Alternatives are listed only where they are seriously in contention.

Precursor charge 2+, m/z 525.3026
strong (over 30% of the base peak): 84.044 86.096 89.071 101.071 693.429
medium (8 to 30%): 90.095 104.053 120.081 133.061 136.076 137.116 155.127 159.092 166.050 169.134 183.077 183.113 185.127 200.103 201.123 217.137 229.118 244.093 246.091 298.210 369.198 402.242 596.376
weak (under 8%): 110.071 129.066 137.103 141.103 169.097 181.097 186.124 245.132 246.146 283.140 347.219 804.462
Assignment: LDQPANLLR[Label:13C(6)15N(4)]
Probability: 0.99
Modifications: a heavy SILAC label on R9
Chemical formula: C39[13C]6H78N10[15N]4O14
Monoisotopic mass: 1048.5905 Da
Intensity explained: 56%
Bonds covered: 5 of 8
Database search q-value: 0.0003
Source protein: Eukaryotic translation initiation factor 4 gamma 3 (EIF4G3, O43432)
Residues: 1521-1529
Measured neutral mass: 1048.591 Da
Residues whose order the peaks leave open: L1-D2, A5-L7
Interpreted peaks: imm(L/I) = 86.096 | imm(Q) = 101.071 | y6 = 693.429 | imm(Q-NH3) = 84.044 | y1 = 185.127 | b2 = 229.118 | a2 = 201.123 | y5 = 596.376 | y2 = 298.210 | y6(2+) = 347.219 | int. PAN = 283.140 | y7-NH3 = 804.462

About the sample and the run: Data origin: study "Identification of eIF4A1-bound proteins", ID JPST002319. Sample from Homo sapiens. The study identifies proteins bound to the translation initiation factor eIF4A1 in HEK293 cells. Lysates from unlabelled naive cells and heavy-labelled cells expressing SBP-tagged eIF4A1 were subjected to streptavidin pulldown and pooled for a single SILAC LC-MS/MS analysis. Sample conditions: strain: HEK293; material: cells; extract: streptavidin pulldown; silac mix: light naive cells vs heavy SBP-tagged eIF4A1-expressing cells. The digestion used trypsin. What were the spectra measured on? Q Exactive.